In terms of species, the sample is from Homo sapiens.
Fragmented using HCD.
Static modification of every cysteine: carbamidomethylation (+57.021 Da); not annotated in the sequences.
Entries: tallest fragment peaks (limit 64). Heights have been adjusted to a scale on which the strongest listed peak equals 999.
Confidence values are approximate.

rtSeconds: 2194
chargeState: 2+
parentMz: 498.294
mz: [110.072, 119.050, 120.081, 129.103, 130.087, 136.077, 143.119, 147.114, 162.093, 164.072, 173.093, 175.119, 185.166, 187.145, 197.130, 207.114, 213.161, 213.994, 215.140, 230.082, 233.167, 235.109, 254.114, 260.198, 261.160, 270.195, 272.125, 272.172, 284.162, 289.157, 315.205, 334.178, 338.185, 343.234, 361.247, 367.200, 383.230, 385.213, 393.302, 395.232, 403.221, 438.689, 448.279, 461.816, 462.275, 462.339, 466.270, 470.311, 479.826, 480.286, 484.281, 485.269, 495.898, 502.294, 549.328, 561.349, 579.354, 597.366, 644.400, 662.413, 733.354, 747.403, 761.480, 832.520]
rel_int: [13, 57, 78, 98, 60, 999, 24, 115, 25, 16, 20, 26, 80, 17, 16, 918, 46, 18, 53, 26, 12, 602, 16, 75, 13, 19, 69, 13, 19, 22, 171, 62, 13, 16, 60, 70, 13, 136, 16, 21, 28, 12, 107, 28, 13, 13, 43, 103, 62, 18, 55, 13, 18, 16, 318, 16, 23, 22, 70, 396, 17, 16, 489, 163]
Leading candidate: YAVLTSTIK
ID confidence: firm, 99%
Share of listed intensity explained: 77%
Bonds covered: 8 of 8
Taxon: Homo sapiens
Interpreted peaks:
129.103,y1-H2O
130.087,y1-NH3
136.077,imm Y
147.114,y1
185.166,internal-VL-CO
187.145,internal-LT-CO
197.130,internal-LT-H2O
207.114,a2
213.161,internal-VL
215.140,internal-LT
235.109,b2
260.198,y2
334.178,b3
343.234,y3-H2O
361.247,y3
403.221,internal-LTST
448.279,y4
549.328,y5
644.400,y6-H2O
662.413,y6
761.480,y7
832.520,y8